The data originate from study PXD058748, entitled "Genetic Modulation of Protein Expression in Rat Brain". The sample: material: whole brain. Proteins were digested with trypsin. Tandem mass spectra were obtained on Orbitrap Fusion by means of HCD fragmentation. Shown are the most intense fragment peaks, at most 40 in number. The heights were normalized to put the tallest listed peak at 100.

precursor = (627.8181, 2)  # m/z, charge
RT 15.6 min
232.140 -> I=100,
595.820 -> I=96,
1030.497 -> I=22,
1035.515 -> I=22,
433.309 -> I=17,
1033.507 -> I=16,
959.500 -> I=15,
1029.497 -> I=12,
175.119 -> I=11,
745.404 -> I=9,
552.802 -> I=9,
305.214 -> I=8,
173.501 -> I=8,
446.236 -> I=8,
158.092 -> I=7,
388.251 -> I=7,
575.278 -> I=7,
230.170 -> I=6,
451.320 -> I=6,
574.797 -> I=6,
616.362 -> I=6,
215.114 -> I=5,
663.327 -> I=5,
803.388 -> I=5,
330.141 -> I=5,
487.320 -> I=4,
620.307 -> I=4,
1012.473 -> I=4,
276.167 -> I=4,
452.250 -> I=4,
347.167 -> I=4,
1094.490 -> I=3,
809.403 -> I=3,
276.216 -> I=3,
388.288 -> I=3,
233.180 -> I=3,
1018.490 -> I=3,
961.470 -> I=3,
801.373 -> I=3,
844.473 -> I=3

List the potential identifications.
- [TMTpro]-M[Oxidation]VEEVDGR (confidence 0.99)

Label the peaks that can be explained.
y2 at 232.140 | p-CH4SO 2+ at 595.820 | b6-CH4SO at 959.500 | y1 at 175.119 | b4-CH4SO at 745.404 | whole tag at 305.214 | y4 at 446.236 | y1-NH3 at 158.092 | y5 at 575.278 | b3-CH4SO at 616.362 | y2-NH3 at 215.114 | y7 at 803.388 | y3-NH3 at 330.141 | b2-CH4SO at 487.320 | b1 at 452.250 | y3 at 347.167 | b4 at 809.403 | b5-CH4SO at 844.473

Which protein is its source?
protein-tyrosine-phosphatase (Ptprd, A0ABK0LD14), residues 1062 to 1069.

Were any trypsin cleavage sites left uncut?
Zero.

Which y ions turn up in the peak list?
y1, y2, y3, y4, y5 and y7.